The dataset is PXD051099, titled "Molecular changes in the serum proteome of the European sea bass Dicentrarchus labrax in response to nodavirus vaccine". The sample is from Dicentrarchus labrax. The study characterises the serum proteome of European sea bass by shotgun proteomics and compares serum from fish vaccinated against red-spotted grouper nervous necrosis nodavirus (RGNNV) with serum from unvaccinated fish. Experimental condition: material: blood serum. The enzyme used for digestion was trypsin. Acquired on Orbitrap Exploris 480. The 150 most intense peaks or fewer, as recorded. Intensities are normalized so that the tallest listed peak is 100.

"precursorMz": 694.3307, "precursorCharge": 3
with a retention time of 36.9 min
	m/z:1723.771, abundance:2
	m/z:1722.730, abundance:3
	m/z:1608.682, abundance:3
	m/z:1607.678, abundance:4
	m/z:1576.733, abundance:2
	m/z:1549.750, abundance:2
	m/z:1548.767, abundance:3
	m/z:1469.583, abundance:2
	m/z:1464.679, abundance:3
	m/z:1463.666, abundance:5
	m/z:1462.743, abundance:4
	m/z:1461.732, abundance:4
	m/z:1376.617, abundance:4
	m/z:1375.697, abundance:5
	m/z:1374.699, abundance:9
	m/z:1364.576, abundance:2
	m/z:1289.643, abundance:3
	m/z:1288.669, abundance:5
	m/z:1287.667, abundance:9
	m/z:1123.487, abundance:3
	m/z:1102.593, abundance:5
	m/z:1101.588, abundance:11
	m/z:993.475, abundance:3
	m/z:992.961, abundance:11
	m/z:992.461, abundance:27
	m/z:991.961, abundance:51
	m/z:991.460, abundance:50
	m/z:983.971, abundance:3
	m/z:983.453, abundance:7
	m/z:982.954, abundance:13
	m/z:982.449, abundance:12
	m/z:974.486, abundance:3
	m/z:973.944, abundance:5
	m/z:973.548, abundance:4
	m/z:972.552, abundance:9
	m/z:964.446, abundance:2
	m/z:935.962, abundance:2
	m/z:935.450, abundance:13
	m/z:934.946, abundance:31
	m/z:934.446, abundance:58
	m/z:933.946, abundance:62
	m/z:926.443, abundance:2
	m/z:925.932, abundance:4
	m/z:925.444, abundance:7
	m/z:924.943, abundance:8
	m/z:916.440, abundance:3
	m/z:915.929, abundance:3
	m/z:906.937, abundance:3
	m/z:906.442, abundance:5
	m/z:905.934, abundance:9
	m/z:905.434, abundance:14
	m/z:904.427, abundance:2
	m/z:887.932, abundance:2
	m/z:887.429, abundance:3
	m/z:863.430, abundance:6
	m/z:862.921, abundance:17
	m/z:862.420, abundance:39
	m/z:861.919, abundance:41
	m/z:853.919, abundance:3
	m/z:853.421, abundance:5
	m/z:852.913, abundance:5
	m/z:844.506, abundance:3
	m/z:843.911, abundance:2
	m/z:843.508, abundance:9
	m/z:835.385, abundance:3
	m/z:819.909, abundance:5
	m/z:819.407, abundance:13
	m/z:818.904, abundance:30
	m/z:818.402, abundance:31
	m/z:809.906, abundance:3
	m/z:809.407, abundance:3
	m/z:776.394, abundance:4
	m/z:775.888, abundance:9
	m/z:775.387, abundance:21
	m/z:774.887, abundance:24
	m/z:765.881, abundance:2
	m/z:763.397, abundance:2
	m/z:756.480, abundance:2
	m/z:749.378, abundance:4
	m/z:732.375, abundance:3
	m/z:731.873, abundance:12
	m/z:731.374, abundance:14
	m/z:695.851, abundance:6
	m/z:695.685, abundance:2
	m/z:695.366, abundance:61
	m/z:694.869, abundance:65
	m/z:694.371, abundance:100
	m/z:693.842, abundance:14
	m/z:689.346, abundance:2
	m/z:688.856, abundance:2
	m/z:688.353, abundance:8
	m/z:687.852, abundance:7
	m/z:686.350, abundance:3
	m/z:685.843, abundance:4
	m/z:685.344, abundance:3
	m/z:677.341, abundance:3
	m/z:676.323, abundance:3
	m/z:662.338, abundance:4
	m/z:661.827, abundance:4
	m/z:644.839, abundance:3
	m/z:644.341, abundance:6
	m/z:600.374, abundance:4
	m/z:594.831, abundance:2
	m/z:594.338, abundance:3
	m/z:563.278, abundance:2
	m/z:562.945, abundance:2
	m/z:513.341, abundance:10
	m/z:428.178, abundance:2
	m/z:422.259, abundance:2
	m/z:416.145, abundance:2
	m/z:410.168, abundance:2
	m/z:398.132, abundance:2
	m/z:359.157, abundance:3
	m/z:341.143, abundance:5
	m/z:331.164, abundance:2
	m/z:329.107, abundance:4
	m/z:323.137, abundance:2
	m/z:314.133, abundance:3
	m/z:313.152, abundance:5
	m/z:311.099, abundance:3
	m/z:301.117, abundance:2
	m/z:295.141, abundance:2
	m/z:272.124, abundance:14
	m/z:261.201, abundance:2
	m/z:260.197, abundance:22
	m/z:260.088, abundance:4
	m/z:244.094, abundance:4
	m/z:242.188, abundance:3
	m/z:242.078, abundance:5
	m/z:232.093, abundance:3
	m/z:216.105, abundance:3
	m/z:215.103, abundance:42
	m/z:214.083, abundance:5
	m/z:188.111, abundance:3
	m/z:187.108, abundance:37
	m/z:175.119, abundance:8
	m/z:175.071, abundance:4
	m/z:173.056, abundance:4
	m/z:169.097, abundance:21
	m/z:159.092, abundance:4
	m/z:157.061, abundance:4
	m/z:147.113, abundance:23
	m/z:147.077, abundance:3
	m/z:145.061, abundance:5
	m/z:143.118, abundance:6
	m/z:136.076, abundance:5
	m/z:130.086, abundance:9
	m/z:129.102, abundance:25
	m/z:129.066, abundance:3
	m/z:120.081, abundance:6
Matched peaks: 129.102: y1-H2O, 130.086: y1-NH3, 145.061: GS internal, 147.077: SS-CO internal, 147.113: y1, 157.061: SS-H2O internal, 159.092: immonium W, 173.056: DG internal, 175.071: SS internal, 187.108: a2, 188.111: a2 iso1, 214.083: GSS-H2O internal, 215.103: b2, 216.105: b2 iso1, 232.093: GSS internal, 242.078: DGS-H2O internal, 242.188: y2-H2O, 260.088: DGS internal, 260.197: y2, 261.201: y2 iso1, 272.124: b3, 331.164: a4, 341.143: b4-H2O, 359.157: b4, 422.259: y8²⁺, 428.178: b5-H2O, 513.341: y5, 600.374: y6, 644.341: y11²⁺, 644.839: y11²⁺ iso1, 687.852: y12²⁺, 688.353: y12²⁺ iso1, 688.856: y12²⁺ iso2, 731.374: y13²⁺, 731.873: y13²⁺ iso1, 732.375: y13²⁺ iso2, 756.480: y7, 765.881: y14-H2O²⁺, 774.887: y14²⁺, 775.387: y14²⁺ iso1, 775.888: y14²⁺ iso2, 776.394: y14²⁺ iso3, 809.407: y15-H2O²⁺, 809.906: y15-H2O²⁺ iso1, 818.402: y15²⁺, 818.904: y15²⁺ iso1, 819.407: y15²⁺ iso2, 819.909: y15²⁺ iso3, 843.508: y8, 844.506: y8 iso1, 852.913: y16-H2O²⁺, 853.421: y16-H2O²⁺ iso1, 853.919: y16-H2O²⁺ iso2, 861.919: y16²⁺, 862.420: y16²⁺ iso1, 862.921: y16²⁺ iso2, 863.430: y16²⁺ iso3, 905.434: y17²⁺, 905.934: y17²⁺ iso1, 906.442: y17²⁺ iso2, 906.937: y17²⁺ iso3, 924.943: y18-H2O²⁺, 925.444: y18-H2O²⁺ iso1, 933.946: y18²⁺, 934.446: y18²⁺ iso1, 934.946: y18²⁺ iso2, 935.450: y18²⁺ iso3, 972.552: y9, 973.548: y9 iso1, 982.449: y19-H2O²⁺, 982.954: y19-H2O²⁺ iso1, 983.453: y19-H2O²⁺ iso2, 991.460: y19²⁺, 991.961: y19²⁺ iso1, 992.461: y19²⁺ iso2, 992.961: y19²⁺ iso3, 1101.588: y10, 1102.593: y10 iso1, 1287.667: y11, 1288.669: y11 iso1, 1374.699: y12, 1375.697: y12 iso1, 1461.732: y13, 1462.743: y13 iso1, 1548.767: y14, 1722.730: b17
Assignment: VDGSSSSSSWEESRSPGVLK, firm
Chemical formula: C86H137N25O35
Error: -0.3 ppm
Bond coverage: 18 of 19
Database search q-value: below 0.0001